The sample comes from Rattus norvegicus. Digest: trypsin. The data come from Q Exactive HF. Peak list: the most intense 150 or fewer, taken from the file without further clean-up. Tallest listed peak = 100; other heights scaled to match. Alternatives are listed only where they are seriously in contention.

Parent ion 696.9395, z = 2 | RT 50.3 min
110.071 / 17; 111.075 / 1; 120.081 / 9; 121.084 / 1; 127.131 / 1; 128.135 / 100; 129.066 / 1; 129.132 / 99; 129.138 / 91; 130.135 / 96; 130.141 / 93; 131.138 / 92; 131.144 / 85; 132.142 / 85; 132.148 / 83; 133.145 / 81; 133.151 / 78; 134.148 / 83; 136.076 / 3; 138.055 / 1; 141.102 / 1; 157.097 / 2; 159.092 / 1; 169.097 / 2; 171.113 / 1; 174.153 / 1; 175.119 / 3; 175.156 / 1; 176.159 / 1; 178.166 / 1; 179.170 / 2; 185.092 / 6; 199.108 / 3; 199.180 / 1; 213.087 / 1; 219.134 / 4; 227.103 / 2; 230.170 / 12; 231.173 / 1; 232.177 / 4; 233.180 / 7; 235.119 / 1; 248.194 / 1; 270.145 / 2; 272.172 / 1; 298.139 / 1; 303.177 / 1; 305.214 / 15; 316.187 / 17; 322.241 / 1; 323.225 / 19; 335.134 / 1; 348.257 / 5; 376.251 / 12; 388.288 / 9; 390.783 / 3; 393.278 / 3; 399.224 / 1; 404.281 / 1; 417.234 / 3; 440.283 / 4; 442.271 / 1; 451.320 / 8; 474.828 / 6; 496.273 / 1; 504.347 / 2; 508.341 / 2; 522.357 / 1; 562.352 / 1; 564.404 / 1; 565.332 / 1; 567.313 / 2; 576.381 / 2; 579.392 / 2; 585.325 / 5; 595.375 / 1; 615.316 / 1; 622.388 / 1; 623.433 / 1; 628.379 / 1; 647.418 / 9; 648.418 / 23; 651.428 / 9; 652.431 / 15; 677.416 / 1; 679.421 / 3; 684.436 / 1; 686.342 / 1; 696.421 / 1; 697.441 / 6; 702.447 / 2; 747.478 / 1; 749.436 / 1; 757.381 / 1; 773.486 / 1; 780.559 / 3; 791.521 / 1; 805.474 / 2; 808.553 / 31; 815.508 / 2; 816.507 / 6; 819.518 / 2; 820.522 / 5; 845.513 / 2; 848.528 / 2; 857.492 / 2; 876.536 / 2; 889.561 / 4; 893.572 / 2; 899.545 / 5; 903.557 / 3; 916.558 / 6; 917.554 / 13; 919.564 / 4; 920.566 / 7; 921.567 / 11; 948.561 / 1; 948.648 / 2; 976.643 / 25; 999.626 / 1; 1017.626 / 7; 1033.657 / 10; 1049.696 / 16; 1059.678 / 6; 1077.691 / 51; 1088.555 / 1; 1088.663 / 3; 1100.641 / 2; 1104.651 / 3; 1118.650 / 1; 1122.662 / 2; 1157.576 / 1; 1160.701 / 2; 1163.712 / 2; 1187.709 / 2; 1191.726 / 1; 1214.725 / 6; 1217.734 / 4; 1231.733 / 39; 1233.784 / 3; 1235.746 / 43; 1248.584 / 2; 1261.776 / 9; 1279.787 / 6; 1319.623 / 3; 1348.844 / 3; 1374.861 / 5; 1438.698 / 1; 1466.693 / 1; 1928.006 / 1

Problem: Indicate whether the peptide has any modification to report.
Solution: Yes, this peptide carries a TMTpro tag on the N-terminus and a TMTpro tag on K2.

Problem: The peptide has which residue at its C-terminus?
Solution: L/I (leucine or isoleucine).

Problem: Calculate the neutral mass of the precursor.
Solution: Computed: 1391.864 Da. Method: (m/z − 1.00728) × 2.

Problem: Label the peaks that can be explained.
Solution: 219.134: y(2) +SL; 316.187: y(3) +P; 417.234: y(4) +T; 585.325: y(6) +PA; 1017.626: y(7) +K(+304.21); 376.251: b(1) +(+304.21)-A; 808.553: b(2) +K(+304.21); 976.643: b(4) +PA; 1077.691: b(5) +T; 1261.776: b(7) +PS; 399.224: y(4)-18; 567.313: y(6)-18; 791.521: b(2)-17; 1059.678: b(5)-18; 622.388: b(7)-18(2+); 348.257: a(1); 780.559: a(2); 948.648: a(4); 1049.696: a(5); 1233.784: a(7); 270.145: internal PAT; 702.447: internal K(+304.21)PAT; 305.214: intact tag; 127.131: reporter; 128.135: reporter; 129.132: reporter; 129.138: reporter; 130.135: reporter; 130.141: reporter; 131.138: reporter; 131.144: reporter; 132.142: reporter; 132.148: reporter; 133.145: reporter; 133.151: reporter; 134.148: reporter

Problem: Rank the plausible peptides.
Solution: (+304.21)-AK(+304.21)PATPSL
Reliability: 0.98
Also possible: nothing close